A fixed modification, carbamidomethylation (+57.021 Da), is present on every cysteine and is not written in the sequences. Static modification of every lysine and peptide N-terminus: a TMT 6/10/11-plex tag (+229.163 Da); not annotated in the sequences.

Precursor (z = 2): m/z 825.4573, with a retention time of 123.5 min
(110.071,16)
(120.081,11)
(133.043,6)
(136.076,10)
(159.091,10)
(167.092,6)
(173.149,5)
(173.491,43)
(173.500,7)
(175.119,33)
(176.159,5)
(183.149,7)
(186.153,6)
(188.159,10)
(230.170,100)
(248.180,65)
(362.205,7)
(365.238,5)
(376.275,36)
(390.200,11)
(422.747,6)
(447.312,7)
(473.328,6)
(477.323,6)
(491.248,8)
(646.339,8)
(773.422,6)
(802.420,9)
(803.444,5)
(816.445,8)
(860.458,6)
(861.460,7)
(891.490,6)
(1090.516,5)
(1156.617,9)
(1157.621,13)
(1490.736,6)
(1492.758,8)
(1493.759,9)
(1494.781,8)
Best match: E[Dehydrated]FTGLGNCLAK (confidence 35%)
Observed mass: 1648.900 Da
Peak assignments:
376.275,y1
447.312,y2
891.490,y6
646.339,b4
816.445,b6
1090.516,b8
120.081,imm(F)
133.043,imm(C(cam))
230.170,tag ion

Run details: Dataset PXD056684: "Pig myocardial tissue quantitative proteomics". Taxon: Sus scrofa domesticus. Experimental condition: strain: Large White; material: myocardial tissue. Protein digestion was performed with trypsin. Instrument: Orbitrap Fusion; fragmentation: HCD.